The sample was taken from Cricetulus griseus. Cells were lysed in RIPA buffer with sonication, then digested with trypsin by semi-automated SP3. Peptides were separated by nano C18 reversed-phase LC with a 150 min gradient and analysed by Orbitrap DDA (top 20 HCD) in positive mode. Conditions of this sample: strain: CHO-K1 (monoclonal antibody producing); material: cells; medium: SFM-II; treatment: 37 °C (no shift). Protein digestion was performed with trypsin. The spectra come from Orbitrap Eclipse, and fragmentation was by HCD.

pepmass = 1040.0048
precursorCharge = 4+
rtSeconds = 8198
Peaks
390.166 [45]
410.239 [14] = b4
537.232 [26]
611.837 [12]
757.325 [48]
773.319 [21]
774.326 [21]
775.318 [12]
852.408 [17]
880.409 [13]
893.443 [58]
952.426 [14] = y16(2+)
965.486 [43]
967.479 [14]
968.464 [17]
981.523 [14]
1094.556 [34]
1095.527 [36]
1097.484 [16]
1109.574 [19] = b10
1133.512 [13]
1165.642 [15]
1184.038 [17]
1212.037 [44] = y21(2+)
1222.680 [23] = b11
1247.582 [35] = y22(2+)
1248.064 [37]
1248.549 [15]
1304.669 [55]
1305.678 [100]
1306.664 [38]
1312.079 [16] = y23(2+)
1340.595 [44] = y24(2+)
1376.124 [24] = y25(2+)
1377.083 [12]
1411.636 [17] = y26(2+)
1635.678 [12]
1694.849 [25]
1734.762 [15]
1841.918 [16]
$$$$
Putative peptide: LQPALQTLDELLAAGEAGTFDVAVVDADKENC(cam)TAYYER - strong
Matched intensity: 24%
Protein match: Catechol O-methyltransferase domain-containing protein 1 (Comtd1, G3GWR3)
Position in protein: 160-197
Species: Cricetulus griseus
Observed mass: 4155.990 Da